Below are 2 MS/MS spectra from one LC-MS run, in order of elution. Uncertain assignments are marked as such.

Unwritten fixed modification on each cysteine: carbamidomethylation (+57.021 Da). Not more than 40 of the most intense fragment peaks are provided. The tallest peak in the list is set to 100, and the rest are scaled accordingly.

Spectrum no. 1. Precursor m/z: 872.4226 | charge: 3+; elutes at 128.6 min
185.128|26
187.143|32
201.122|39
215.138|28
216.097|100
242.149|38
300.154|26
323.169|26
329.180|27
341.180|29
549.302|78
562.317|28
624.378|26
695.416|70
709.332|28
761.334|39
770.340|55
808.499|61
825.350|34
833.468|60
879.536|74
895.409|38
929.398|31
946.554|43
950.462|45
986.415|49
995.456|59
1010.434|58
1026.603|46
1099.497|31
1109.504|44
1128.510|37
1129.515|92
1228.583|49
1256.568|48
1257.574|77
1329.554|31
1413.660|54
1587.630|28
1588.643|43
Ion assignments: 562.32 y6 | 833.47 y9 | 995.46 b11 | 1109.50 b13
Assignment: SNSLPHSAGSGGGIGSGIMDSAIATGVSK
Posterior probability: 0.60
Not ruled out: other - 0.40

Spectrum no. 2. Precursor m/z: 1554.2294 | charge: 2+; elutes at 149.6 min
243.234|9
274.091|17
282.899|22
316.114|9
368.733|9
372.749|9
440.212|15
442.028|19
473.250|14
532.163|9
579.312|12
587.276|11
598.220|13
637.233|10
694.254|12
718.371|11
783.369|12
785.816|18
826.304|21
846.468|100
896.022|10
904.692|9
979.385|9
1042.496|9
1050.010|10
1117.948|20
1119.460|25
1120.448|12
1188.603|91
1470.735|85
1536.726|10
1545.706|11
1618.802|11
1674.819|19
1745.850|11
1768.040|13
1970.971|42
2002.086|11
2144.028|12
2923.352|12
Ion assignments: 579.31 y5 | 846.47 y8 | 1188.60 y12 | 1470.74 y16 | 1674.82 y18 | 1745.85 y19 | 1970.97 y22 | 598.22 b9-17 | 826.30 b13-17 | 1119.46 b15-18 | 1120.45 b15-17 | 1545.71 precursor-17^2 | 440.21 PGLGD internal | 587.28 PGLGDF internal
Assignment: QSGGGGGGGGGGGFFPGAAGFPGGAPGGMPGLGDFLK
Posterior probability: 0.60
Not ruled out: other - 0.40

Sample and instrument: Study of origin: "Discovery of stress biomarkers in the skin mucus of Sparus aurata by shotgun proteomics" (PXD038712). Origin (species): Sparus aurata. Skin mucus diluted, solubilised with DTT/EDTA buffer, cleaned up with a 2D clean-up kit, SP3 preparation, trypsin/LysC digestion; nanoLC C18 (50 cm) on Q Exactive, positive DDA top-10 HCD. The sample: material: skin mucus; treatment: hypoxia. Enzymatic digestion was performed using trypsin. Spectrometer: Q Exactive.